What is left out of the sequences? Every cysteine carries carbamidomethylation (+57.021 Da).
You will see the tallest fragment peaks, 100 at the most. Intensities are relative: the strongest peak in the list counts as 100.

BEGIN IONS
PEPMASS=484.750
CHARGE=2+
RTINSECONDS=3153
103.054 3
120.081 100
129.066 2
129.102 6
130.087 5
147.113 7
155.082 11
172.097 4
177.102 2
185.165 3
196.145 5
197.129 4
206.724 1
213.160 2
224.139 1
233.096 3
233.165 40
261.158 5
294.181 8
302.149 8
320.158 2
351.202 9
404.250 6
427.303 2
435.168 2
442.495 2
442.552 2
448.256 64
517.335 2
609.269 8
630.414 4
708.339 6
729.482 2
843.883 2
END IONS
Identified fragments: 120.081 -> imm. F; 233.165 -> a2; 609.269 -> y5; 147.113 -> y1; 129.102 -> y1-H2O; 708.339 -> b6; 261.158 -> b2; 130.087 -> y1-NH3; 185.165 -> internal-IV-CO; 213.160 -> internal-IV
Best candidate: FIVM[+15.9949]NSNK [0.60] / LFVWEM[+15.9949]K [0.35]
More than one peptide fits the precursor and some of the fragments.
Measured neutral mass: 967.485 Da

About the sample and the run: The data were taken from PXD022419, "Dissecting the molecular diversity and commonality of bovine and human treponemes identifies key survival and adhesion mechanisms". The sample: material: cell pellet. Digestion enzyme: trypsin. Acquired on Q Exactive.